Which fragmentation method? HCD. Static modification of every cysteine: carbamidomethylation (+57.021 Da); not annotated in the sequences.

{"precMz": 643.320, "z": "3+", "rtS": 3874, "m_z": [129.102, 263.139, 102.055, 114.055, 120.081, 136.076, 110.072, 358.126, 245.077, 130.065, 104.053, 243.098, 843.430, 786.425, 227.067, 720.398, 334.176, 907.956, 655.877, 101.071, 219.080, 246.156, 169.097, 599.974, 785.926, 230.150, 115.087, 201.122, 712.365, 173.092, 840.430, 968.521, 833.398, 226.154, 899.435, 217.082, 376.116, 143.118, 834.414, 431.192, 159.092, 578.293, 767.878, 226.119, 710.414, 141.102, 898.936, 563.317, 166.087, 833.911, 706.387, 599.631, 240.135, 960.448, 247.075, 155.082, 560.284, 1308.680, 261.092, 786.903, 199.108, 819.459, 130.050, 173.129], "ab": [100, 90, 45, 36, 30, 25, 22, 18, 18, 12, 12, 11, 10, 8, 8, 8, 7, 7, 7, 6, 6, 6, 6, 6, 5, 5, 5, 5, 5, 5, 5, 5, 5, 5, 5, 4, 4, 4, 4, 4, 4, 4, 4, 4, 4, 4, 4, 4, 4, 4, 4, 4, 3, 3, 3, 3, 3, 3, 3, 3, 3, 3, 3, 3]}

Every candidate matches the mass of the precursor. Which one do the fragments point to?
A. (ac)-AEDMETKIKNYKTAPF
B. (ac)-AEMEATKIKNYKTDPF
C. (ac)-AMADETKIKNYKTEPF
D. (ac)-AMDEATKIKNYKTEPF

A fits best.

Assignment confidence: near certain, 99%
Assignments:
- 166.087: y1
- 263.139: y2
- 334.176: y3
- 563.317: y5
- 840.430: y7
- 968.521: y8
- 655.877: y11++
- 720.398: y12++
- 785.926: y13++
- 843.430: y14++
- 907.956: y15++
- 114.055: b1
- 243.098: b2
- 358.126: b3
- 960.448: b8
- 834.414: y14-H2O++
- 898.936: y15-H2O++
- 899.435: y15-NH3++
- 141.102: int. AP-CO
- 155.082: int. TA-H2O
- 169.097: int. AP
- 173.092: int. TA
- 217.082: int. ED-CO
- 219.080: int. DM-CO
- 227.067: int. ED-H2O
- 230.150: int. TK
- 245.077: int. ED
- 247.075: int. DM
- 261.092: int. ME
- 376.116: int. EDM
- 102.055: immonium E
- 104.053: immonium M
- 120.081: immonium F
- 136.076: immonium Y
- 786.425: y13++ iso1